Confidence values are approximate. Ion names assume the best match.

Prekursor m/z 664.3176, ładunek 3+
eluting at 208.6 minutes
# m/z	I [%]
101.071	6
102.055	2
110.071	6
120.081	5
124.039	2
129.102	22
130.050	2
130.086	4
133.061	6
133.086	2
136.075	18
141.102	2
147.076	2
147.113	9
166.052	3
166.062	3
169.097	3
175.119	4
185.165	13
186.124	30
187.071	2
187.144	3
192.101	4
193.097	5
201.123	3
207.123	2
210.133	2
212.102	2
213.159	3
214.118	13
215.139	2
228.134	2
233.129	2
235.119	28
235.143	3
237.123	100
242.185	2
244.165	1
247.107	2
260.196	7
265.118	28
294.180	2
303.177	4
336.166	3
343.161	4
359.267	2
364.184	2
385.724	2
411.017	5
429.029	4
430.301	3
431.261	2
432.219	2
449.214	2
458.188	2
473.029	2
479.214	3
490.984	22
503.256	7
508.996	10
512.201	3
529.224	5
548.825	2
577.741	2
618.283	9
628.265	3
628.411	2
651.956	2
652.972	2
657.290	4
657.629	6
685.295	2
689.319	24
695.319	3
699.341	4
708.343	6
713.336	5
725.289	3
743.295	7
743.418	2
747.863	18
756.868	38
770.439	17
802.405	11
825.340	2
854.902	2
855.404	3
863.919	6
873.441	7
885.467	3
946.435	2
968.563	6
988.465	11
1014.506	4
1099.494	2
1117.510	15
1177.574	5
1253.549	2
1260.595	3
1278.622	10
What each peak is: 101.071 imm(Q), 102.055 imm(E), 110.071 imm(H), 129.102 y1-H2O, 130.086 y1-NH3, 136.075 imm(Y), 147.113 y1, 185.165 internal VL-CO, 207.123 internal PH-CO, 213.159 internal VL, 235.119 internal PH, 237.123 a2, 242.185 y2-H2O, 247.107 b2-H2O, 260.196 y2, 265.118 b2, 336.166 internal PHT, 359.267 y3, 364.184 b3, 385.724 y7++, 430.301 y4, 449.214 internal VDPH, 479.214 b4, 695.319 b6-H2O, 699.341 y12-H2O++, 708.343 y12++, 743.295 internal PHTYED, 747.863 y13-H2O++, 756.868 y13++, 770.439 y7, 854.902 y15-H2O++, 855.404 y15-NH3++, 863.919 y15++, 885.467 y8, 1014.506 y9, 1177.574 y10, 1260.595 y11-H2O, 1278.622 y11
Putative peptide: TYVDPHTYEDPN(deam)QAVLK
Chance of being right: 0.50
Other contenders: TYVDPHTYEDPNQ(deam)AVLK (confidence 0.45)
Protein's organism: Homo sapiens
Measured neutral mass: 1989.931 Da

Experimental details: The sample derives from Homo sapiens. Conditions of this sample: extract: multidrug inhibitor bead kinase enrichment; method: 2 m monolithic silica-C18 column, Q Exactive. Proteins were cut into peptides with trypsin. Acquired with HCD fragmentation.